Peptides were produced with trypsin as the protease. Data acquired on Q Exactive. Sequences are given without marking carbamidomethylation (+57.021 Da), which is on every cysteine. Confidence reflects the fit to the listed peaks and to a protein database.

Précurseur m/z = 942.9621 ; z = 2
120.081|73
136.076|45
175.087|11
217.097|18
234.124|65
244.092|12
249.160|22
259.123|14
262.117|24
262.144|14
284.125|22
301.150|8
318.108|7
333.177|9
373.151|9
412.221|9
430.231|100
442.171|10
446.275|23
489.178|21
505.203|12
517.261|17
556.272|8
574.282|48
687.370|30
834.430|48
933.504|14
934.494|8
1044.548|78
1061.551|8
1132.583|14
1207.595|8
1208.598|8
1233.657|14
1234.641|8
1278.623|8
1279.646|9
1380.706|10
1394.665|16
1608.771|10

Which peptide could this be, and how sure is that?
NFDGAFTAQVFLGSPADK (0.99)

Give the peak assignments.
F immonium = 120.081; a2 = 234.124; int DGA = 244.092; b2 = 262.117; y2 = 262.144; int PAD = 284.125; int TAQ = 301.150; y3 = 333.177; y4-H2O = 412.221; y4 = 430.231; b5 = 505.203; y5 = 517.261; y6-H2O = 556.272; y6 = 574.282; y7 = 687.370; y8 = 834.430; y9 = 933.504; y10-NH3 = 1044.548; y10 = 1061.551; y11 = 1132.583; y12 = 1233.657; y13 = 1380.706

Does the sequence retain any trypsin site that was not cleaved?
The peptide contains none.